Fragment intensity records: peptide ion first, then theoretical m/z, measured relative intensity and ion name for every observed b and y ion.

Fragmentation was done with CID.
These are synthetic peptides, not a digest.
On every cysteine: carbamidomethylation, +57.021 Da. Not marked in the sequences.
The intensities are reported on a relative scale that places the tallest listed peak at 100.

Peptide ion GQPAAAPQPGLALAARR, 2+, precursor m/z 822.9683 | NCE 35
283.140;9 (b3)
331.220;4 (y2)
354.177;2 (b4)
402.257;2 (y3)
414.264;2 (y8++)
425.214;10 (b5)
473.294;3 (y4)
496.251;9 (b6)
526.820;7 (y10++)
575.346;27 (y11++)
586.378;3 (y5)
593.304;4 (b7)
646.383;15 (y13++)
657.415;10 (y6)
721.363;24 (b8)
730.428;100 (y15++)
770.500;5 (y7)
924.574;14 (y9)
988.521;4 (b11)
1052.632;1 (y10)
1059.558;2 (b12)
1149.685;28 (y11)
1172.642;2 (b13)
1220.722;4 (y12)
1243.679;2 (b14)
1291.759;3 (y13)
1314.716;4 (b15)
1459.849;2 (y15)
1470.818;18 (b16)

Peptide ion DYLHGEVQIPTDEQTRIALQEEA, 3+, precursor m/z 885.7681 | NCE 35
279.098;1 (b2)
348.140;7 (y3)
358.156;1 (b6++)
392.182;1 (b3)
465.256;2 (y8++)
476.199;12 (y4)
515.780;1 (y9++)
528.261;5 (b9++)
529.241;4 (b4)
576.788;1 (b10++)
586.262;3 (b5)
589.283;12 (y5)
627.312;4 (b11++)
644.331;2 (y11++)
660.320;6 (y6)
715.305;5 (b6)
749.346;12 (b13++)
752.368;5 (y13++)
773.404;12 (y7)
800.894;27 (y14++)
813.376;45 (b14++)
814.373;2 (b7)
857.436;30 (y15++)
863.900;21 (b15++)
921.466;2 (y16++)
929.505;4 (y8)
941.950;10 (b16++)
942.432;19 (b8)
998.492;38 (b17++)
1030.553;4 (y9)
1034.011;79 (b18++)
1055.516;20 (b9)
1064.032;2 (y19++)
1090.553;100 (b19++)
1132.561;3 (y20++)
1152.568;1 (b10)
1154.582;88 (b20++)
1158.611;4 (y10)
1189.103;1 (y21++)
1219.103;32 (b21++)
1253.616;1 (b11)
1270.635;2 (y22++)
1283.625;2 (b22++)
1287.654;1 (y11)
1368.643;1 (b12)
1497.686;2 (b13)
1503.729;1 (y13)
1600.781;1 (y14)
1713.865;1 (y15)

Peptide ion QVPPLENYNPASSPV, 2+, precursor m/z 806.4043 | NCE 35
302.171;14 (y3)
325.187;3 (b3)
389.203;4 (y4)
422.240;1 (b4)
460.240;2 (y5)
535.324;3 (b5)
557.293;58 (y6)
664.366;11 (b6)
671.336;22 (y7)
778.409;10 (b7)
834.399;1 (y8)
941.473;19 (b8)
948.442;12 (y9)
1055.516;69 (b9)
1077.485;6 (y10)
1152.568;2 (b10)
1190.569;1 (y11)
1223.605;20 (b11)
1287.622;1 (y12)
1310.638;35 (b12)
1384.674;3 (y13)
1397.670;100 (b13)

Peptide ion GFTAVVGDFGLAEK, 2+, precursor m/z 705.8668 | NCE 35
205.097;1 (b2)
276.155;3 (y2)
306.145;3 (b3)
347.193;11 (y3)
377.182;6 (b4)
390.200;1 (y7++)
418.711;1 (y8++)
460.277;8 (y4)
468.245;1 (y9++)
476.250;27 (b5)
517.298;12 (y5)
553.298;1 (y11++)
575.319;39 (b6)
603.822;8 (y12++)
632.340;10 (b7)
664.366;8 (y6)
677.356;2 (y13++)
747.367;4 (b8)
779.393;19 (y7)
836.415;100 (y8)
894.436;8 (b9)
935.483;71 (y9)
951.457;6 (b10)
1034.552;16 (y10)
1064.541;13 (b11)
1105.589;5 (y11)
1135.578;7 (b12)
1206.636;1 (y12)
1264.621;8 (b13)

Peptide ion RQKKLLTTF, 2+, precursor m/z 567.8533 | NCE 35
166.086;4 (y1)
267.134;8 (y2)
271.182;1 (b4++)
285.167;3 (b2)
361.726;1 (y6++)
368.182;3 (y3)
384.266;11 (b6++)
413.262;8 (b3)
425.773;11 (y7++)
434.790;28 (b7++)
481.266;4 (y4)
485.314;100 (b8++)
489.803;6 (y8++)
541.357;23 (b4)
594.350;1 (y5)
654.441;7 (b5)
722.445;4 (y6)
767.525;23 (b6)
850.540;5 (y7)
868.573;5 (b7)
969.620;6 (b8)
978.598;1 (y8)

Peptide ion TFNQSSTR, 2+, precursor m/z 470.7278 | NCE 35
175.119;10 (y1)
249.123;33 (b2)
276.167;7 (y2)
346.670;11 (y6++)
363.166;11 (b3)
363.199;11 (y3)
420.204;12 (y7++)
450.231;37 (y4)
491.225;12 (b4)
578.257;34 (b5)
578.289;34 (y5)
665.289;2 (b6)
692.332;100 (y6)
766.337;3 (b7)
839.401;2 (y7)

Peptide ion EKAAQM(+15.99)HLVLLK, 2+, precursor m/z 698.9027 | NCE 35
258.145;13 (b2)
260.197;23 (y2)
329.182;16 (b3)
338.160;2 (b6++)
373.281;59 (y3)
400.219;8 (b4)
435.267;2 (y7++)
463.232;10 (b8++)
472.349;39 (y4)
499.297;6 (y8++)
512.766;20 (b9++)
528.278;16 (b5)
569.308;55 (b10++)
570.334;86 (y10++)
585.433;32 (y5)
625.850;100 (b11++)
634.381;73 (y11++)
675.313;11 (b6)
722.492;27 (y6)
812.372;7 (b7)
869.528;27 (y7)
925.456;14 (b8)
997.586;30 (y8)
1024.524;40 (b9)
1068.623;39 (y9)
1137.609;30 (b10)
1139.661;52 (y10)
1250.693;32 (b11)
1267.755;4 (y11)

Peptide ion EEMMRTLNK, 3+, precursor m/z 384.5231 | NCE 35
131.081;1 (y2++)
147.113;4 (y1)
238.147;3 (y4++)
259.092;1 (b2)
261.156;12 (y2)
316.198;100 (y5++)
339.141;6 (b5++)
374.240;16 (y3)
381.718;1 (y6++)
390.133;1 (b3)
446.207;2 (b7++)
447.238;49 (y7++)
475.287;16 (y4)
503.228;16 (b8++)
511.760;2 (y8++)
521.173;3 (b4)
631.389;1 (y5)
762.429;1 (y6)
891.406;1 (b7)